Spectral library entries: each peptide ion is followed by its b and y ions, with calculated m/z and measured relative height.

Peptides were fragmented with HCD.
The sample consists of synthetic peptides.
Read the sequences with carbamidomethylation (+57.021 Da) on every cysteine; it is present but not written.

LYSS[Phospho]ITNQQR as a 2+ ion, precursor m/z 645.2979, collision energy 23
175.119 15 (y1);
277.155 64 (b2);
303.178 21 (y2);
364.187 16 (b3);
431.236 12 (y3);
507.224 24 (y8^2);
545.279 30 (y4);
588.756 34 (y9^2);
646.327 100 (y5);
759.411 19 (y6);
926.409 16 (y7);
1013.441 88 (y8);
1176.505 8 (y9)

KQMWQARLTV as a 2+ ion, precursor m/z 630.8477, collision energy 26
219.134 6 (y2);
257.161 11 (b2);
388.201 11 (b3);
465.242 6 (b7^2);
488.319 6 (y4);
521.784 11 (b8^2);
559.356 17 (y5);
566.800 11 (y9^2);
572.308 33 (b9^2);
687.415 22 (y6);
873.494 44 (y7);
1004.535 100 (y8);
1132.593 67 (y9)

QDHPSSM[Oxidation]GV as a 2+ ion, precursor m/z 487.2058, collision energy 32
118.086 54 (y1);
175.108 100 (y2);
244.093 5 (b2);
283.122 1 (b5^2);
322.143 15 (y3);
326.638 6 (b6^2);
381.152 54 (b3);
400.156 9 (b7^2);
409.175 5 (y4);
478.204 11 (b4);
496.207 1 (y5);
565.237 10 (b5);
593.260 14 (y6);
652.269 35 (b6);
730.319 3 (y7);
799.304 27 (b7);
845.346 3 (y8);
856.325 31 (b8)

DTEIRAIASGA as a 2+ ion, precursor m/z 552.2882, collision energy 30
147.076 86 (y2);
217.082 22 (b2);
234.108 54 (y3);
305.146 23 (y4);
346.124 14 (b3);
400.219 6 (b7^2);
435.738 6 (b8^2);
615.310 10 (b5);
645.368 23 (y7);
686.347 24 (b6);
758.452 25 (y8);
799.431 65 (b7);
870.468 100 (b8);
887.495 30 (y9);
957.500 58 (b9);
1014.521 17 (b10)

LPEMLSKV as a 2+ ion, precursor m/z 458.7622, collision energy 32
118.086 34 (y1);
211.144 28 (b2);
246.181 14 (y2);
333.213 18 (y3);
340.187 8 (b3);
402.220 100 (y7^2);
446.297 12 (y4);
471.227 15 (b4);
577.338 25 (y5);
584.311 3 (b5);
671.343 3 (b6);
706.380 28 (y6);
803.433 36 (y7)

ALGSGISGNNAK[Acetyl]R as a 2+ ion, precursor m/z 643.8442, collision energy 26
175.119 6 (y1);
185.128 14 (b2);
242.150 7 (b3);
329.182 6 (b4);
345.224 4 (y2);
386.203 12 (b5);
394.704 2 (y7^2);
416.262 4 (y3);
451.246 2 (y8^2);
479.757 3 (y9^2);
499.287 11 (b6);
523.273 6 (y10^2);
530.305 5 (y4);
551.784 21 (y11^2);
586.320 4 (b7);
608.326 8 (y12^2);
644.347 44 (y5);
701.369 34 (y6);
788.401 100 (y7);
901.485 12 (y8);
958.506 24 (y9);
1045.538 7 (y10);
1102.560 26 (y11);
1112.569 1 (b12)

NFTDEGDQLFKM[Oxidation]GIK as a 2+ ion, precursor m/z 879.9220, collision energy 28
147.113 25 (y1);
262.119 75 (b2);
317.218 17 (y3);
363.166 17 (b3);
464.254 38 (y4);
478.193 17 (b4);
576.808 8 (y10^2);
592.349 33 (y5);
607.236 12 (b5);
641.329 46 (y11^2);
698.842 12 (y12^2);
739.417 25 (y6);
749.366 100 (y13^2);
750.327 8 (b13^2);
779.284 17 (b7);
822.901 38 (y14^2);
852.501 21 (y7);
980.560 29 (y8);
1020.427 12 (b9);
1095.587 17 (y9);
1152.608 50 (y10);
1281.651 29 (y11);
1396.678 38 (y12);
1497.725 58 (y13);
1612.731 17 (b14)

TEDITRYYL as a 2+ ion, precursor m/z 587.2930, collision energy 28
132.102 6 (y1);
231.098 33 (b2);
295.165 7 (y2);
346.124 25 (b3);
358.682 3 (b6^2);
440.214 2 (b7^2);
459.209 2 (b4);
614.330 7 (y4);
715.377 36 (y5);
716.357 17 (b6);
828.461 19 (y6);
879.421 19 (b7);
943.488 100 (y7);
1042.484 12 (b8);
1072.531 7 (y8)

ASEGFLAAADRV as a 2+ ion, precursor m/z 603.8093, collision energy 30
159.076 13 (b2);
274.187 11 (y2);
288.119 2 (b3);
345.140 9 (b4);
358.208 1 (y7^2);
389.214 11 (y3);
460.251 23 (y4);
492.209 9 (b5);
531.289 58 (y5);
568.291 1 (y11^2);
602.326 100 (y6);
605.293 4 (b6);
676.330 3 (b7);
715.410 75 (y7);
862.478 19 (y8);
919.500 40 (y9);
1048.542 11 (y10);
1135.574 2 (y11)

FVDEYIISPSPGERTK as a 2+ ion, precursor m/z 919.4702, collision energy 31
247.144 7 (b2);
362.171 12 (b3);
404.262 5 (y3);
479.751 3 (y9^2);
491.214 18 (b4);
592.835 3 (y11^2);
654.277 24 (b5);
674.367 5 (y12^2);
687.378 15 (y6);
738.888 8 (y13^2);
767.361 22 (b6);
774.410 4 (y7);
796.402 11 (y14^2);
845.936 4 (y15^2);
871.463 79 (y8);
880.445 6 (b7);
958.495 100 (y9);
967.477 4 (b8);
1071.579 77 (y10);
1184.663 32 (y11);
1347.727 12 (y12);
1476.769 3 (y13);
1591.796 7 (y14)

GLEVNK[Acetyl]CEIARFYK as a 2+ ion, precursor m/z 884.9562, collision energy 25
147.113 23 (y1);
171.113 25 (b2);
300.155 58 (b3);
310.176 30 (y2);
399.224 22 (b4);
457.245 26 (y3);
513.267 7 (b5);
613.346 31 (y4);
656.838 33 (b11^2);
683.372 19 (b6);
684.383 37 (y5);
685.848 49 (y10^2);
730.372 29 (b12^2);
735.382 100 (y11^2);
797.467 22 (y6);
799.903 61 (y12^2);
811.903 33 (b13^2);
843.403 6 (b7);
856.445 7 (y13^2);
926.509 22 (y7);
972.445 18 (b8);
1085.530 15 (b9);
1086.540 59 (y8);
1256.646 29 (y9);
1312.668 25 (b11);
1370.688 53 (y10);
1459.736 20 (b12);
1622.800 22 (b13)

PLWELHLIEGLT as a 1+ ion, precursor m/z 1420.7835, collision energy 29
397.223 4 (b3);
526.266 16 (b4);
639.350 24 (b5);
776.409 77 (b6);
782.441 26 (y7);
889.493 100 (b7);
895.525 10 (y8);
1002.577 71 (b8);
1131.620 57 (b9);
1188.641 32 (b10);
1301.725 52 (b11)

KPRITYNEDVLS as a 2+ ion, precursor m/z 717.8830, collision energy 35
106.050 1 (y1);
219.134 14 (y2);
226.155 1 (b2);
382.256 2 (b3);
437.251 8 (b7^2);
495.340 2 (b4);
501.772 13 (b8^2);
559.285 100 (b9^2);
596.388 4 (b5);
608.820 17 (b10^2);
665.362 3 (b11^2);
759.451 6 (b6);
873.494 7 (b7);
1002.537 6 (b8);
1117.564 74 (b9);
1216.632 12 (b10)